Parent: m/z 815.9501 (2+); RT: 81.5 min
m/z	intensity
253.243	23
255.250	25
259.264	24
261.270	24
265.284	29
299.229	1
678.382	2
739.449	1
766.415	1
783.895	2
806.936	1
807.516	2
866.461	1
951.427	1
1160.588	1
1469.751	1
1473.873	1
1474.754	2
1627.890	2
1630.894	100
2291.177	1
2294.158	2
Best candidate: [+304.2071]-LEMESGASAK[+304.2071] (confidence 45%); something else (confidence 55%)
Observed mass: 1629.886 Da
Assigned peaks: [(678.38, "b_3"), (806.94, "precursor-H2O^2"), (1630.89, "precursor")]

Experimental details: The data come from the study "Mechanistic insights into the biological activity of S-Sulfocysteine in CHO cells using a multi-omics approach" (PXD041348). This sample is of Cricetulus griseus origin. Sample conditions: run type: fraction series; strain: CHO-K1 GS; material: cells; extract: tryptic peptides, high pH reversed-phase fraction; fraction: fraction 2. Digestion was done with trypsin. Spectra were acquired on timsTOF Pro.